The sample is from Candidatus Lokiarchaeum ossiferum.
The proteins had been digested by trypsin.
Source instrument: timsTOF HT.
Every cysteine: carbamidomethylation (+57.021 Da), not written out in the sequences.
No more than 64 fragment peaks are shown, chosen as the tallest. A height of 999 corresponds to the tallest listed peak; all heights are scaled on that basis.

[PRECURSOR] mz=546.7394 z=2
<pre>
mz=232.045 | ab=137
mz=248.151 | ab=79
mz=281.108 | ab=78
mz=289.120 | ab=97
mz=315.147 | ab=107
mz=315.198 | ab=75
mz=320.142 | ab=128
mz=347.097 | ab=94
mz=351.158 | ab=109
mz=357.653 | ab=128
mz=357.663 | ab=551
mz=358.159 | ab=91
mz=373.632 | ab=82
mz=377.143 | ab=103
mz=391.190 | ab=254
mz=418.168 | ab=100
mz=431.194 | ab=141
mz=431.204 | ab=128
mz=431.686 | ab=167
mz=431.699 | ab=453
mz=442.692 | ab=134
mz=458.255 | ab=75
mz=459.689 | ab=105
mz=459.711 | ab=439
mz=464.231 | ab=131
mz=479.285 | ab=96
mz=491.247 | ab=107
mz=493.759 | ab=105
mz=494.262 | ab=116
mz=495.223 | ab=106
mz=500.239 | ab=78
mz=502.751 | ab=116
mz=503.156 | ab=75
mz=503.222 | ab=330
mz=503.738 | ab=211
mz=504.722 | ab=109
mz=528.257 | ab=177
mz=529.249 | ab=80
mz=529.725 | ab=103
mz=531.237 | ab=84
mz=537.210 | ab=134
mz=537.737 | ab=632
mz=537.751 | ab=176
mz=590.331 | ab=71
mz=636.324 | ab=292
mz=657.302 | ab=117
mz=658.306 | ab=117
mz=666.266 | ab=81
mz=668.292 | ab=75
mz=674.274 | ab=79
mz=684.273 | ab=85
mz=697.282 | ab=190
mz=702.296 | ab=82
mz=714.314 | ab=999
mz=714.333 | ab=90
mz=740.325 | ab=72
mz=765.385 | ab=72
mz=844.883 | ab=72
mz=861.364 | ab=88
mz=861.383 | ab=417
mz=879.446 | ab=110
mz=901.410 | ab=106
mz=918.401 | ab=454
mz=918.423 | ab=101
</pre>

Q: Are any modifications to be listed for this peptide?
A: Yes, namely deamidation on Q6.

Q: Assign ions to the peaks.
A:
m/z 320.142: y5-H2O^2
m/z 357.663: y6^2
m/z 391.190: y3
m/z 418.168: b5-H2O
m/z 431.194: y7^2
m/z 459.689: b9^2
m/z 459.711: y8^2
m/z 503.222: y9^2
m/z 528.257: y4
m/z 537.737: parent-H2O^2
m/z 657.302: y5
m/z 684.273: b7-H2O
m/z 697.282: y6-NH3
m/z 702.296: b7
m/z 714.314: y6
m/z 861.383: y7
m/z 918.401: y8

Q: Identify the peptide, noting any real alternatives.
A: SSGFGQ(deam)HESR [confident, 99%]

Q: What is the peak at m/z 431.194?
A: The signal at m/z 431.194 corresponds to y7^2, namely the last 7 residues (FGQHESR), charge 2+.